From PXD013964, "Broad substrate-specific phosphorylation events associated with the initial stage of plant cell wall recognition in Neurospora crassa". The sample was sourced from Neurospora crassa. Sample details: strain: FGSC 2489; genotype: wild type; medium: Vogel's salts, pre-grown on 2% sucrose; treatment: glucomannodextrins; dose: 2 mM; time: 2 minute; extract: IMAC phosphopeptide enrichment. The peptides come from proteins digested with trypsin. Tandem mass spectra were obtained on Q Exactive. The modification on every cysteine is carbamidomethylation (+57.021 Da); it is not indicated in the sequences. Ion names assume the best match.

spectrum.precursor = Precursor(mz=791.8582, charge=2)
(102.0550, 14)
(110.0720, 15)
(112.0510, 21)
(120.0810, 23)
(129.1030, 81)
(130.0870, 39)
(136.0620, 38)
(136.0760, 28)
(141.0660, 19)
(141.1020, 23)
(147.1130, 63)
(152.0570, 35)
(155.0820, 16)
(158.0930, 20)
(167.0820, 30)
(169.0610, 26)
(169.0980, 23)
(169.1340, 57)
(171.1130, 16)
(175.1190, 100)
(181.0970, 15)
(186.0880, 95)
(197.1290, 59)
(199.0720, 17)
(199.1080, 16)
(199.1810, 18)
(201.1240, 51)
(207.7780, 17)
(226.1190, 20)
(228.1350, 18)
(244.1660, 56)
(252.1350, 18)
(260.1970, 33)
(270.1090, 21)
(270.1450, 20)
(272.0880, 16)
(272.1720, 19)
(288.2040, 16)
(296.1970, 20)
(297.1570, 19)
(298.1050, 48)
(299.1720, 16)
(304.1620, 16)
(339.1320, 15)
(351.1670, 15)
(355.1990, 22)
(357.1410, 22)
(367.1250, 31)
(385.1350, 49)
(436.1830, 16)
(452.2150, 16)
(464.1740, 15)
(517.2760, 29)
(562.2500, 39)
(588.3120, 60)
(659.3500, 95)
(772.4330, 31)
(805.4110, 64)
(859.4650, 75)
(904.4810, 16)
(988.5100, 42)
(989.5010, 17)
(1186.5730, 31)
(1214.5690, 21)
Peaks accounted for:
175.1190 y1+
304.1620 y2+
517.2760 y4+
588.3120 y5+
659.3500 y6+
772.4330 y7+
859.4650 y8+
988.5100 y9+
186.0880 b2+
299.1720 b3+
1186.5730 y11-H3PO4+
169.0610 b2-NH3+
158.0930 a2+
102.0550 E immonium
Likeliest peptide: ANLS[+79.9663]EESLAANVER, 99%
Modified residues: phosphorylation on S4; Theoretical neutral mass: 1581.7036 Da; Precursor mass error: -1.1 ppm; Intensity explained: 32%; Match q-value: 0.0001; Taxon: Neurospora crassa